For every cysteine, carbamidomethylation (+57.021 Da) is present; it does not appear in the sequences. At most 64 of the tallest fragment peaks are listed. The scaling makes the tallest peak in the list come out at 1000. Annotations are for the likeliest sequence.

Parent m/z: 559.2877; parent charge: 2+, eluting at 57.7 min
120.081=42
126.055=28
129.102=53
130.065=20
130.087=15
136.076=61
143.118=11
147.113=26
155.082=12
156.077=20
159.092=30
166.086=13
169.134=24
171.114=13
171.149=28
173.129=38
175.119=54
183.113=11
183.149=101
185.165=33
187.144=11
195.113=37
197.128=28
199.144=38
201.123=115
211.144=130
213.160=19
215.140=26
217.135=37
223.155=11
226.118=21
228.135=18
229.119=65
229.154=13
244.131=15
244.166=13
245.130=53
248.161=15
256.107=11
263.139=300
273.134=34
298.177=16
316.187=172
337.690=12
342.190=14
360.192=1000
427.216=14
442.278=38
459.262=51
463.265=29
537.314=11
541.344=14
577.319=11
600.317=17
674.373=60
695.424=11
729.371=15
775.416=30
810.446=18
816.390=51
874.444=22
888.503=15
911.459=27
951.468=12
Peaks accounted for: 175.119: y1 | 442.278: y4 | 874.444: y8 | 226.118: b2-H2O | 810.446: y8-CH4SO | 244.131: b2 | 541.344: y5 | 695.424: y7-CH4SO
Proposed peptides:
  [+43.0058]-SIDAM[+15.9949]VPIGR	40%
Measured neutral mass: 1116.561 Da

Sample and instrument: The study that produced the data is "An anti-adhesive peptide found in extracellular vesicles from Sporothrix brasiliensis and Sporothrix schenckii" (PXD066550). The sample was obtained from Sporothrix sp. Extracellular vesicles were isolated from two sporotrichosis agents, Sporothrix brasiliensis and Sporothrix schenckii, grown on solid medium, and their protein cargo was characterised by label-free proteomics to find shared and species-specific components. Three biological replicates per species were run, mostly in technical duplicate. Digestion protease: trypsin. Acquired on Orbitrap Exploris 480 with HCD.